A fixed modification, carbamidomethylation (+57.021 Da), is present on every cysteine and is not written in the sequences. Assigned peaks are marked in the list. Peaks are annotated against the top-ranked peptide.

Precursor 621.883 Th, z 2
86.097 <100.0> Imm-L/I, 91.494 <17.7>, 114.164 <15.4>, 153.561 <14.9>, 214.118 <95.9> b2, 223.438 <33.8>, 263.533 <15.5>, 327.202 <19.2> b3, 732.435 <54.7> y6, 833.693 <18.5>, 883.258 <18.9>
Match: VNLAIIFPSLR
Probability: 0.90
Modified residues: none; Elemental formula: C59H99N15O14; Calculated monoisotopic mass: 1241.7496 Da; Explained intensity: 67%; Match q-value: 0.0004; Protein: DEAD/DEAH box helicase domain-containing protein (NVIE_015100, A0A060HKF4); Residues: 373-383; Protein's organism: Nitrososphaera viennensis

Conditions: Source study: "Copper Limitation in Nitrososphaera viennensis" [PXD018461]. Origin (species): Nitrososphaera viennensis EN76. The sample: strain: EN76; material: cells; treatment: copper limitation (TETA chelator); time: 13 days; extract: TRIzol protein extract. Protease for the digest: trypsin. Spectrometer: Q Exactive Plus. The software merged each recognised isotope cluster into one peak at charge 1.